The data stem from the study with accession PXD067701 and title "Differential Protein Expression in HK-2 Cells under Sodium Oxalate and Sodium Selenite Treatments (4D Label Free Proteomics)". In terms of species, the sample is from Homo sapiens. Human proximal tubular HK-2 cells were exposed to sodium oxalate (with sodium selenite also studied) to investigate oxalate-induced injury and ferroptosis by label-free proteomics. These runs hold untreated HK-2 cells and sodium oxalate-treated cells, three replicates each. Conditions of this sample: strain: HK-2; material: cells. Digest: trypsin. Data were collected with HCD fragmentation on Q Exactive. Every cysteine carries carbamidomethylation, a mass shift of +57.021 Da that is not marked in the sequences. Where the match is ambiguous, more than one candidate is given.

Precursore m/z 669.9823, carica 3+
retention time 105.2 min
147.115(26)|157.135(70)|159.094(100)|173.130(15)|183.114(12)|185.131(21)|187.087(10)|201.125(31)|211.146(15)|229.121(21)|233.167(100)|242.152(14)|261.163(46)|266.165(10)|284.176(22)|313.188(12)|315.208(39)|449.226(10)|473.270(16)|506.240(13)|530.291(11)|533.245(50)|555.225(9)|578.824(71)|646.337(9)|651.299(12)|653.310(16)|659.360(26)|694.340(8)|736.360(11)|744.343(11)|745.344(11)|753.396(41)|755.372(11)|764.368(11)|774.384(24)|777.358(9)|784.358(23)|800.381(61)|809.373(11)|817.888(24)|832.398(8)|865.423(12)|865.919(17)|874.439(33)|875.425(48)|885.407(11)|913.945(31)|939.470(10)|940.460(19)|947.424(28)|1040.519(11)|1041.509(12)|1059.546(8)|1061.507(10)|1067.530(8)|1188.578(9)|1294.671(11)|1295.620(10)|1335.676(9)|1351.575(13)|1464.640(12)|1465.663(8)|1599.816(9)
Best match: DPVHGFMYWTDWGTPAK
How sure: 99%
Chemical formula: C95H126N22O25S
Monoisotopic mass: 2006.8985 Da
Precursor mass error: +13.2 ppm
Intensity explained: 29%
Bonds covered: 11 of 16
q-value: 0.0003
Precursor neutral mass: 2006.925 Da
Termini: one end was not made by the enzyme
Order not fixed by the main ion series: D1-H4, G13-T14, P15-A16
Interpreted peaks: 159.09 imm(W) | 875.43 y8 | 315.21 y3 | 201.13 y2-NH3 | 947.42 b8 | 147.12 y1 | 659.36 y6 | 774.38 y7 | 784.36 b7 | 653.31 b6 | 473.27 y5 | 506.24 b5 | 1061.51 y9 | 449.23 b4